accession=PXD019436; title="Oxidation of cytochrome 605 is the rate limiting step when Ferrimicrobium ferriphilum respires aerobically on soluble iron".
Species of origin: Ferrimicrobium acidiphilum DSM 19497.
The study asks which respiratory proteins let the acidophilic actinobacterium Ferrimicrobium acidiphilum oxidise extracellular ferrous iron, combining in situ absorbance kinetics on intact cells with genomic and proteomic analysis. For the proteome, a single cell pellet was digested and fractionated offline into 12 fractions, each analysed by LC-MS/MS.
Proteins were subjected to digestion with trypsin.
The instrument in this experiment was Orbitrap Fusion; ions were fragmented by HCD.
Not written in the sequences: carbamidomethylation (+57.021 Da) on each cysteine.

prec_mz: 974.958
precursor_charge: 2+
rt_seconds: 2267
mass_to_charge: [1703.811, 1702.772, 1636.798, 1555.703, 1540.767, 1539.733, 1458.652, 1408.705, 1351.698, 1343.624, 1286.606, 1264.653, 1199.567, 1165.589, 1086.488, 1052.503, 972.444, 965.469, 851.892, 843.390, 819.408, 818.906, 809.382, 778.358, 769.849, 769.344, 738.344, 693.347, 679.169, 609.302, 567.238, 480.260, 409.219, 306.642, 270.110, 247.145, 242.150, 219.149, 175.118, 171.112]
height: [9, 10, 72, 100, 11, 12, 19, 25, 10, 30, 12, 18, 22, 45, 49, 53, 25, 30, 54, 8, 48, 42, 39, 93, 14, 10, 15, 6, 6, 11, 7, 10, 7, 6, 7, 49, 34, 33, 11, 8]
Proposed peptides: {"VFFPDGSLNYAEEAYAR": "very high, 99%"}
Mods: none
Explained intensity: 58%
Cleavages seen: 14 of 16
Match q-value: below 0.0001
Species: Ferrimicrobium acidiphilum
Observed mass: 1947.901 Da
Termini: one end was not made by the enzyme
Explained peaks:
175.118 → y1
219.149 → a2
247.145 → b2
270.110 → int. PDG
409.219 → y3
480.260 → y4
609.302 → y5
738.344 → y6
769.344 → y14-H2O(2+)
769.849 → y14-NH3(2+)
778.358 → y14(2+)
809.382 → y7
851.892 → y15(2+)
972.444 → y8
1086.488 → y9
1199.567 → y10
1286.606 → y11
1343.624 → y12
1458.652 → y13
1555.703 → y14
1702.772 → y15